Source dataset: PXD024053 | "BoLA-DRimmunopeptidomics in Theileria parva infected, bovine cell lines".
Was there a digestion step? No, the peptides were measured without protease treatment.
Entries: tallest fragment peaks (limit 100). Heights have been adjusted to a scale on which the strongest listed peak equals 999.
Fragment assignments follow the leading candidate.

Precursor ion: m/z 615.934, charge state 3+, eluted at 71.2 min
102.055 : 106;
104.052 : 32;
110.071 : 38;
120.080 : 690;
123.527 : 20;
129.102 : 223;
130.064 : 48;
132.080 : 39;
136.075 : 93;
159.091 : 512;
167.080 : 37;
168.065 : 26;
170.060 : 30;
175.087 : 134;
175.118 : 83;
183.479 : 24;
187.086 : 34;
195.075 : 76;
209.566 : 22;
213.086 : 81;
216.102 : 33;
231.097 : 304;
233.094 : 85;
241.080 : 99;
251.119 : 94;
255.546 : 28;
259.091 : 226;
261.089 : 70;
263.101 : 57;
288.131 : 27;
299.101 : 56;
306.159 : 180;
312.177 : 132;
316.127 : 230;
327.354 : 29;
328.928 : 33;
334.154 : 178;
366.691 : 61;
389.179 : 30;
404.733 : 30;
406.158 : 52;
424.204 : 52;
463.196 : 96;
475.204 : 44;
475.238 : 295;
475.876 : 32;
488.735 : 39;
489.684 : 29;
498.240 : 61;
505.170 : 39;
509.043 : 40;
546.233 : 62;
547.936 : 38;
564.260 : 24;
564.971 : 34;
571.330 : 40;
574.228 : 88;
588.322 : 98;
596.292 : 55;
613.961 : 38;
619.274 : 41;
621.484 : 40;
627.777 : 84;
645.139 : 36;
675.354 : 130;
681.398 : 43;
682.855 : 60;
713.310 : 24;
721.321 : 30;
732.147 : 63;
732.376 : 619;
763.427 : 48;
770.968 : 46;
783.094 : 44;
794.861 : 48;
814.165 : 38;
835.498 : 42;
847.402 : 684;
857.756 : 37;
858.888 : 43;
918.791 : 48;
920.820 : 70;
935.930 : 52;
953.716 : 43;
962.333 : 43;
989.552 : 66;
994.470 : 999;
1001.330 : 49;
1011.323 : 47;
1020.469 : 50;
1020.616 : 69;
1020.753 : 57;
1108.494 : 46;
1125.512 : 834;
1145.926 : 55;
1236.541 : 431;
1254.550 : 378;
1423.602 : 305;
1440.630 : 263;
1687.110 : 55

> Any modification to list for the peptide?
None.

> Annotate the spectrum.
175.118: y1 +R, 312.177: y2 +H, 475.238: y3 +Y, 588.322: y4 +L, 675.354: y5 +S, 732.376: y6 +G, 366.691: y6^2, 847.402: y7 +D, 424.204: y7^2, 994.470: y8 +F, 1125.512: y9 +M, 1254.550: y10 +E, 627.777: y10^2, 1440.630: y11 +W, 259.091: b2 +EE, 406.158: b3 +F, 488.735: y8-18^2, 1236.541: y10-18, 1423.602: y11-17, 241.080: b2-18, 574.228: b4-18, 102.055: a1, 231.097: a2, 233.094: int EM-28, 261.089: int EM, 263.101: int FD, 288.131: int WE-28, 306.159: int FW-28, 316.127: int WE, 334.154: int FW, 463.196: int EFW, 104.052: immonium M, 110.071: immonium H, 120.080: immonium F, 136.075: immonium Y, 159.091: immonium W

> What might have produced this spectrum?
* EEFWEMFDGSLYHR (high, 99%)

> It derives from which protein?
Delta(24)-sterol reductase (DHCR24, A0A3Q1M7E0), residues 479 to 492.

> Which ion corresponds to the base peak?
m/z 994.470 is due to y8, that is, the last 8 residues (FDGSLYHR), charge 1+.

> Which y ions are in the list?
y1, y2, y3, y4, y5, y6, y7, y8, y9, y10 and y11.